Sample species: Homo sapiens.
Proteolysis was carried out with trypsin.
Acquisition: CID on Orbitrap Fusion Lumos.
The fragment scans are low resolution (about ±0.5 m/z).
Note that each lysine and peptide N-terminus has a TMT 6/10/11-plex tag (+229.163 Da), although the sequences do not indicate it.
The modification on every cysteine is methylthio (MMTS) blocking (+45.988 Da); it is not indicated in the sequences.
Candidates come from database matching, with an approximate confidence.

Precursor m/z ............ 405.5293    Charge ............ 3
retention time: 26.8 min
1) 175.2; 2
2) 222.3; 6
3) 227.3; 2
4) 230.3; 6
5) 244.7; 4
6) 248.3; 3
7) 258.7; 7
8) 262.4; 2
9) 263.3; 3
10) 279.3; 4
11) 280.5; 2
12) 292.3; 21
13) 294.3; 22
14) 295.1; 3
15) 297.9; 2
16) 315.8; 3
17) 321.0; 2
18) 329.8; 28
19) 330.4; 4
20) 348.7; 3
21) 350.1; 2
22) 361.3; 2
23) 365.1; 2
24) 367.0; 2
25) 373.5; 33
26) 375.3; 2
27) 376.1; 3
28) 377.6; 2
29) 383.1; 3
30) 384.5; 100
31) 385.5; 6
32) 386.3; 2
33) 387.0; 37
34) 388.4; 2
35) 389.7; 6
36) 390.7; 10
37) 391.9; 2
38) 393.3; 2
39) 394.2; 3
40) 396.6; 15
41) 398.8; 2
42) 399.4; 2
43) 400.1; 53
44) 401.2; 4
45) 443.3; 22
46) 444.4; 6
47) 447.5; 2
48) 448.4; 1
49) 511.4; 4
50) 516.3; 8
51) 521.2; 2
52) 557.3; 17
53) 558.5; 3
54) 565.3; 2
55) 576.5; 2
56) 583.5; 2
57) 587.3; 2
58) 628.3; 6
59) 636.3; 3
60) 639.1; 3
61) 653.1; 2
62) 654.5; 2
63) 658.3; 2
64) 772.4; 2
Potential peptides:
* CHAANPNGR (confidence 95%)
Modified residues: only the fixed ones
Molecular formula: C45[13C]4H80N17[15N]O14S2
Intensity explained: 31%
Bond coverage: 5 of 8
Measured neutral mass: 1213.566 Da
Interpreted peaks: y1 +R 175.2, y4 +PNG 443.3, y4^2 222.3, y5 +N 557.3, y5^2 279.3, y6 +A 628.3, b2 +CH 516.3, b3^2 +A 294.3, b4^2 +A 329.8, b5^2 +N 387.0, y4 M+1 444.4, y5 M+1 558.5